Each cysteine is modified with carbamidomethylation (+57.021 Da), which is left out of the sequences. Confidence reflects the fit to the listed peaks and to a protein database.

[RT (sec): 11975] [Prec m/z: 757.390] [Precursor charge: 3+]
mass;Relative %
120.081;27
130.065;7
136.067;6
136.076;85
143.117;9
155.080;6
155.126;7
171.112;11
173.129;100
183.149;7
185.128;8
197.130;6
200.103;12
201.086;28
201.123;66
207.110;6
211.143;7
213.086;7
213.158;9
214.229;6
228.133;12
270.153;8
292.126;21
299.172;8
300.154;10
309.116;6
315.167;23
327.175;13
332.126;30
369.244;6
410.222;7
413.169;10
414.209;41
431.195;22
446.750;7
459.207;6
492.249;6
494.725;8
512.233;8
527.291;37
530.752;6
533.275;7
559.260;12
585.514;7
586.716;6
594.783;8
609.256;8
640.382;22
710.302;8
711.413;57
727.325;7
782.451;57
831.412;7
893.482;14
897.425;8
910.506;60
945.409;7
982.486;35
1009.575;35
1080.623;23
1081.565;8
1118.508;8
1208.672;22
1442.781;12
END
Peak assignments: 527.291 is y6; 711.413 is y8; 782.451 is y9; 155.080 is y2-H2O; 120.081 is imm F
Plausible peptides:
1) FGKFSGKDDGSSFKAALLSGPPG (60%)
Precursor neutral mass: 2269.148 Da

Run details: The biological material was derived from Homo sapiens. Recorded for this sample: material: cells. The experiment used HCD for fragmentation.